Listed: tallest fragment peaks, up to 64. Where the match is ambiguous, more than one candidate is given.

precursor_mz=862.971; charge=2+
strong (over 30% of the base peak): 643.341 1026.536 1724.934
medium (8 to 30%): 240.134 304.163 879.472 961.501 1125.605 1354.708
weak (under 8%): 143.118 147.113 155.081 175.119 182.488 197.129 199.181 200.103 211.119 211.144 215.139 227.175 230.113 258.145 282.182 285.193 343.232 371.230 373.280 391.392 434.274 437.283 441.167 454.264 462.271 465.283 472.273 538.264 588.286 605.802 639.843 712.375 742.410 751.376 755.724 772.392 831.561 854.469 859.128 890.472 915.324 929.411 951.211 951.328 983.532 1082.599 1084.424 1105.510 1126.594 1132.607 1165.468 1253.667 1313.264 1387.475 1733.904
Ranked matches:
  ASVITQVFHVPLEER	99%
Chemical formula: C78H125N21O23
Theoretical neutral mass: 1723.9257 Da
Explained intensity: 72%
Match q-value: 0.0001
Protein: Vigilin (Hdlbp, Q8VDJ3)
Protein positions: 73-87
Taxon: Mus musculus
Order not shown by the fragments: A1-V3, P11-E13
Fragment annotation:
1724.93,precursor
1026.54,y(8)
643.34,y(5)
1354.71,y(11)
879.47,y(7)
240.13,b(3)-H2O
304.16,y(2)
1125.61,y(9)
742.41,y(6)
175.12,y(1)
1082.60,b(10)
983.53,b(9)
211.14,int(PL)
1253.67,y(10)
258.15,b(3)
454.26,b(5)-H2O
343.23,a(4)
215.14,int(IT)
371.23,b(4)
230.11,int(TQ)
472.27,b(5)
197.13,int(VP)

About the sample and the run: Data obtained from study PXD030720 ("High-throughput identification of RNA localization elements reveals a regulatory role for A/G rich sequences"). The sample derives from Mus musculus. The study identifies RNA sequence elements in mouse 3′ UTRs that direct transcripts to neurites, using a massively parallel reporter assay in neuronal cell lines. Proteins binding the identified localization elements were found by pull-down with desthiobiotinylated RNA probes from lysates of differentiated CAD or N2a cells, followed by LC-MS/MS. Recorded for this sample: material: RNA pull-down eluate from differentiated neuronal cell lysate; extract: desthiobiotinylated RNA affinity purification. Enzyme: trypsin. The peptides were measured on Q Exactive HF. Fragment m/z values are singly charged equivalents where a charge could be assigned, and as recorded otherwise.